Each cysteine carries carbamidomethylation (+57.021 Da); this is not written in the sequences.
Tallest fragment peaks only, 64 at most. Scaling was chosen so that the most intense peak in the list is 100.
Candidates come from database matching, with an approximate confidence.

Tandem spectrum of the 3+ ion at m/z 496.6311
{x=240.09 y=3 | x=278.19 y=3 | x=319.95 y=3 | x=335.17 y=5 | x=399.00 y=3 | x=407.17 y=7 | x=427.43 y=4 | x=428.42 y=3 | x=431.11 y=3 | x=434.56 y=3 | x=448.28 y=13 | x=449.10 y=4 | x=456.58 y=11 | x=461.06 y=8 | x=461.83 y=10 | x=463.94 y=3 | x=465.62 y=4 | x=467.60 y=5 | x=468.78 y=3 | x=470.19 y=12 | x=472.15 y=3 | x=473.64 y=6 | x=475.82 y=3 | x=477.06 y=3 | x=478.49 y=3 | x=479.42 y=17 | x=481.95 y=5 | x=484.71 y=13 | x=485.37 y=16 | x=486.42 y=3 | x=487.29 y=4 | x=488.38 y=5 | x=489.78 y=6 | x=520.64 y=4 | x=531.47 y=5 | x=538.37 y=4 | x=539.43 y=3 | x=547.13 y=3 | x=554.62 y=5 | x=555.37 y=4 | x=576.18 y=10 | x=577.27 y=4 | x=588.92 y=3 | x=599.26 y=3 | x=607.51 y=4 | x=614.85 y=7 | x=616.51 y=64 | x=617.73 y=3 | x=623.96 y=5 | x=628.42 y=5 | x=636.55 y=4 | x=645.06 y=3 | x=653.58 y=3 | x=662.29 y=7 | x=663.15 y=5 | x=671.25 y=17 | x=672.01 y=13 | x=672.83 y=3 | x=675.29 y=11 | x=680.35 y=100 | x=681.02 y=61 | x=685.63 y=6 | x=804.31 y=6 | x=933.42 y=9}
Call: KKGIKEEVQLTSK
Assignment confidence: almost certain, 99%
Mods: none
Chemical formula: C65H118N18O21
Theoretical neutral mass: 1486.8719 Da
Share of listed intensity explained: 43%
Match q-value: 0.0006
Protein match: Stalled ribosome sensor GCN1 (GCN1, Q92616)
Species: Homo sapiens
Order not shown by the fragments: G3-K5, Q9-L10, T11-K13
Annotated peaks: b2-NH3 240.09, y3 335.17, b7^2+ 407.17, y4-NH3 431.11, b8^2+ 456.58, b5 555.37, y5 576.18, y11^2+ 616.51, b12^2+ or y12-H2O^2+ 671.25, y6 675.29, y12^2+ 680.35, y7 804.31, y8 933.42

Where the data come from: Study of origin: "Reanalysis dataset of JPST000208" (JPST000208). Sampled organism(s): Homo sapiens. Sample conditions: material: cultured cells; health: colorectal cancer; mixed cell lines: SW480 (non-metastatic) and SW620 (metastatic). Proteins were proteolysed with trypsin. Instrument: LTQ Orbitrap Velos. Expect fragment mass errors of up to 0.5 m/z.